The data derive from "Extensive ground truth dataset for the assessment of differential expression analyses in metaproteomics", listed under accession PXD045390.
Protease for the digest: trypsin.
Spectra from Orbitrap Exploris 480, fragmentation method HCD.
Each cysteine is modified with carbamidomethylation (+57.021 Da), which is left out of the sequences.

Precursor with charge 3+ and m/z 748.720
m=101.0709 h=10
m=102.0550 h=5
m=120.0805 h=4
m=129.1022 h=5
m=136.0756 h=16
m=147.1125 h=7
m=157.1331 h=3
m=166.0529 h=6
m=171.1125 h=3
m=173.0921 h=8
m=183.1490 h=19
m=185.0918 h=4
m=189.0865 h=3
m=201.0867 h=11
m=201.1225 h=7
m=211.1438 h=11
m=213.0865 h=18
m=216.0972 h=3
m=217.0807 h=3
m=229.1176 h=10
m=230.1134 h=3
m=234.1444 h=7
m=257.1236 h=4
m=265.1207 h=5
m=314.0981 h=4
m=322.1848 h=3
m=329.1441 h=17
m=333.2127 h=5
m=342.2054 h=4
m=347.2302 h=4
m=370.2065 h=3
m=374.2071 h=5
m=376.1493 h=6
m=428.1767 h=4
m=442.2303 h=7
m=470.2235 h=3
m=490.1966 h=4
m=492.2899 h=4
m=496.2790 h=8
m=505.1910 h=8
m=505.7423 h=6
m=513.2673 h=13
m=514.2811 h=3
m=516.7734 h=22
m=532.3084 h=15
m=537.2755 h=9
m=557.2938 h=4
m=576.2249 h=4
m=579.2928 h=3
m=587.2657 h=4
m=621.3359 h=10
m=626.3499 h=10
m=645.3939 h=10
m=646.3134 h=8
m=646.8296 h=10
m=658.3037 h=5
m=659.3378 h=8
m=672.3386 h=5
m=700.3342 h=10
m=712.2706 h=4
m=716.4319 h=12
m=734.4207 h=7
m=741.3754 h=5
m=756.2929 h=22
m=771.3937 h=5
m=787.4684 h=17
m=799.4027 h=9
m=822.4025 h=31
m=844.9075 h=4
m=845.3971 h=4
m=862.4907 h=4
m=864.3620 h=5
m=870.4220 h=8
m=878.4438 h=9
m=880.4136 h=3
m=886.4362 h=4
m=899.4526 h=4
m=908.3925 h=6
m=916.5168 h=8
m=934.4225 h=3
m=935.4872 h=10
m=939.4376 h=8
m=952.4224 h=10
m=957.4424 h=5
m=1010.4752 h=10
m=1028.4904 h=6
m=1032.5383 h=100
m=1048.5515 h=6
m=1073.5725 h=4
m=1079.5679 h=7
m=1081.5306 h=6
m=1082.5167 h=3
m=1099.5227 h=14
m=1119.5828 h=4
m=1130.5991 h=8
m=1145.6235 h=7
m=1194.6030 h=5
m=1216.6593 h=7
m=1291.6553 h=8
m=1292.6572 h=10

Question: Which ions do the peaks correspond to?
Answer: {"147.1125": "y1", "234.1444": "y2", "333.2127": "y3", "496.2790": "y4", "659.3378": "y5", "822.4025": "y6", "935.4872": "y7", "1032.5383": "y8", "516.7734": "y8++", "1145.6235": "y9", "1216.6593": "y10", "201.0867": "b2", "329.1441": "b3", "442.2303": "b4", "513.2673": "b5", "626.3499": "b6", "741.3754": "b7", "870.4220": "b8", "957.4424": "b9", "1028.4904": "b10", "1099.5227": "b11", "129.1022": "y1-H2O", "939.4376": "b9-H2O", "1010.4752": "b10-H2O", "1194.6030": "b12-H2O", "1291.6553": "b13-H2O", "173.0921": "a2", "183.1490": "int LP-CO", "189.0865": "int ES-CO", "211.1438": "int LP", "217.0807": "int ES", "230.1134": "int SAA", "374.2071": "int PIY", "490.1966": "int YYY", "700.3342": "int PIYYY", "799.4027": "int PIYYYV", "101.0709": "imm Q", "102.0550": "imm E", "136.0756": "imm Y", "1292.6572": "b13-H2O isotope"}

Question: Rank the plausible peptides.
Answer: AEQLALDESAALPIYYYVSK (confidence 0.99)
Likely co-fragmented peptide: DLINTPTNDMGPNQLEAVFR, charge 3, m/z 749.03; its peaks: b2 229.1176, y2 322.1848, y4 492.2899, b5 557.2938, y5 621.3359, y6 734.4207, y9 1073.5725, y10 1130.5991